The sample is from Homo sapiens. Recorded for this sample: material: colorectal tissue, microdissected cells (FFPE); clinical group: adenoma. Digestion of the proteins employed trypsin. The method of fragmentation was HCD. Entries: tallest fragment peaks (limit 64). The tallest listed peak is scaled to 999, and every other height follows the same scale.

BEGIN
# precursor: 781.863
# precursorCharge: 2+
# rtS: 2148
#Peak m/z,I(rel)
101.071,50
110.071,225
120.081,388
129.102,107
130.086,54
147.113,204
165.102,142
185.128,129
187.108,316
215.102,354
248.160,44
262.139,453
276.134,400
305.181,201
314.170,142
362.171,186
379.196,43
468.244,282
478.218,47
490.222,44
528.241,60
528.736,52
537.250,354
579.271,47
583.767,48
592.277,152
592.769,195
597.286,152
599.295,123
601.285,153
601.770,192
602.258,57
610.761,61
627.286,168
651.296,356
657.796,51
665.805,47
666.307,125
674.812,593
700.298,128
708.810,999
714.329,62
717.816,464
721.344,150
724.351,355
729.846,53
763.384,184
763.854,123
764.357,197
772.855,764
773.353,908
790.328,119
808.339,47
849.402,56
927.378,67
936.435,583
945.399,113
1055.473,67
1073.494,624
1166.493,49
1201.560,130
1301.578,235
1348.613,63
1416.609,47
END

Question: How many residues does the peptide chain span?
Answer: Its length is 13 residues.

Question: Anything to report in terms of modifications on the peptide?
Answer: Modifications to report: none.

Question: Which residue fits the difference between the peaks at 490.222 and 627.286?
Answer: gap=137.064; residue=histidine (H); residue mass=137.059

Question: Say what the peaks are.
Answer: y1 (147.113), y2 (262.139), y4 (478.218), y6 (721.344), y7 (849.402), y8 (936.435), y9 (1073.494), y9^2+ (537.250), y10 (1201.560), y10^2+ (601.285), y11 (1348.613), y11^2+ (674.812), y12^2+ (724.351), b2 (215.102), b3 (362.171), b4 (490.222), b5 (627.286), b11 (1301.578), b11^2+ (651.296), b12 (1416.609), b12^2+ (708.810), y1-H2O (129.102), y1-NH3 (130.086), y9-H2O (1055.473), y9-H2O^2+ (528.241), y9-NH3^2+ (528.736), y10-H2O^2+ (592.277), y10-NH3^2+ (592.769), y11-H2O^2+ (665.805), y11-NH3^2+ (666.307), b12-NH3^2+ (700.298), a2 (187.108), a5 (599.295), p-H2O^2+ (772.855), p-NH3^2+ (773.353), FQ internal (276.134), Imm-Q (101.071), Imm-H (110.071), Imm-F (120.081)

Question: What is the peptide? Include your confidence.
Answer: {"DVFQHSQSRTDDK": "firm, 99%"}

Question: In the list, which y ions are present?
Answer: y1, y2, y4, y6, y7, y8, y9, y10, y11 and y12.